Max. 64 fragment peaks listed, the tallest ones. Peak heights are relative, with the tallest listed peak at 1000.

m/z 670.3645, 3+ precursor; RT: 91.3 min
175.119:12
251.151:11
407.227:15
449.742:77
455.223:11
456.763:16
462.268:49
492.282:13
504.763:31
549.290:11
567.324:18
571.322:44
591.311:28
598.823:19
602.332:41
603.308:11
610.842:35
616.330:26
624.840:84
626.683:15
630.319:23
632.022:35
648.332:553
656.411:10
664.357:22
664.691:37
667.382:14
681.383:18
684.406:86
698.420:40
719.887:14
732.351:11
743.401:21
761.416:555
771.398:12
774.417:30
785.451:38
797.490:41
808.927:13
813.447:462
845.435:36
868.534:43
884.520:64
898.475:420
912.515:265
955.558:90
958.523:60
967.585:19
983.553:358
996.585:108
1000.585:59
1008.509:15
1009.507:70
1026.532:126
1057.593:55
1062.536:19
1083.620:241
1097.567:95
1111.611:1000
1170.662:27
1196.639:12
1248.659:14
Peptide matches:
- DSRLVLEVAQHLGESTVR [0.99]
PTMs: none
Molecular formula: C85H145N27O29
Explained intensity: 88%
Protein match: ATP synthase F(1) complex catalytic subunit beta, mitochondrial (Atp5f1b, P56480)
Neutral mass: 2008.072 Da
Order taken from the database: S2-V5, S15-V17
Identified fragments: b10 (1111.611), y7 (761.416), y6 (648.332), b7 (813.447), y8 (898.475), b9 (983.553), b8 (912.515), a10 (1083.620), y9 (1026.532), y10 (1097.567), a9 (955.558), b6 (684.406), b11²⁺ (624.840), y8²⁺ (449.742), y9-NH3 (1009.507), a8 (884.520), y4 (462.268), b5 (571.322), a7 (785.451), parent-NH3³⁺ (664.691), y17³⁺ (632.022), y9-H2O²⁺ (504.763), b14²⁺ (774.417), y5 (591.311), b11-NH3²⁺ (616.330), y6-H2O (630.319), parent-H2O³⁺ (664.357), y7-H2O (743.401), y11²⁺ (598.823), b12²⁺ (681.383), b8²⁺ (456.763), b7²⁺ (407.227), b6-NH3 (667.382), y13²⁺ (719.887), b9²⁺ (492.282), b15-H2O²⁺ (808.927), y11 (1196.639), y1 (175.119), y10²⁺ (549.290), b4-NH3 (455.223), internal HL (251.151), a6 (656.411)

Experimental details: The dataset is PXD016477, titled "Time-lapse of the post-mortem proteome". The sample was taken from Mus musculus. Dentaries cleaned, crushed, HCl-demineralised; pellet resuspended in ammonium bicarbonate/DTT/urea, trypsin digested; nano-LC C18 120 min gradient on Q Exactive, DDA top-10, label-free spectral counting. Recorded for this sample: strain: CBB6F1; material: mandible (dentary); genotype: wild type; treatment: post-mortem at 21 °C; time: 24 h post-mortem. Protease for the digest: trypsin. MS used: Q Exactive.